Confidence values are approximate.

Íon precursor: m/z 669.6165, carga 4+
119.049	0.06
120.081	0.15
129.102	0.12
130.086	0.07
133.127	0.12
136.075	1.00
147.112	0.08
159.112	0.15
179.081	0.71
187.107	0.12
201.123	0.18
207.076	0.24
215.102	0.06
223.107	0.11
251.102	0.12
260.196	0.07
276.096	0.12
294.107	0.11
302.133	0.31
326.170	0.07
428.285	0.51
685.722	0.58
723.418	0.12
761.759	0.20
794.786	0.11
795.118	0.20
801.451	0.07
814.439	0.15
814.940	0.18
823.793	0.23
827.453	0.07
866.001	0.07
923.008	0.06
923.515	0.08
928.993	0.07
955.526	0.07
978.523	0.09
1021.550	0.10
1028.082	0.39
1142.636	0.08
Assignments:
- 147.112: y1
- 260.196: y2
- 428.285: y4
- 801.451: y14++
- 923.008: y16++
- 1028.082: y18++
- 685.722: y18+++
- 723.418: y19+++
- 761.759: y20+++
- 794.786: y21+++
- 823.793: y22+++
- 207.076: b1
- 294.107: b2
- 129.102: y1-H2O
- 130.086: y1-NH3
- 276.096: b2-H2O
- 179.081: a1
- 159.112: int SV-CO
- 187.107: int SV
- 201.123: int TV
- 215.102: int VD
- 302.133: int SVD
- 326.170: int DIP
- 120.081: imm. F
- 136.075: imm. Y
- 795.118: y21+++ isotope
- 923.515: y16++ isotope
Sequences that fit:
1. (carb)-YSVDIPLDKTVVNKDVFRDPALK	90%
Mods: carbamylation on the N-terminus; Chemical formula: C121H195N31O37; Bond coverage: 10 of 22; From protein: Large ribosomal subunit protein eL27 (RPL27, P61353); Taxon: Homo sapiens; Observed mass: 2674.437 Da; Order taken from the database: P6-L7, D8-K9, T10-D19, P20-A21

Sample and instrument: The sample was sourced from Homo sapiens. Experimental condition: extract: whole proteome; method: triplex SILAC (light/medium/heavy), basic reversed-phase fractionation, Q Exactive; silac mix: light lenalidomide 1 uM, medium lenalidomide 10 uM, heavy DMSO; fraction: 14. The peptides come from proteins digested with trypsin. Fragmentation method: HCD.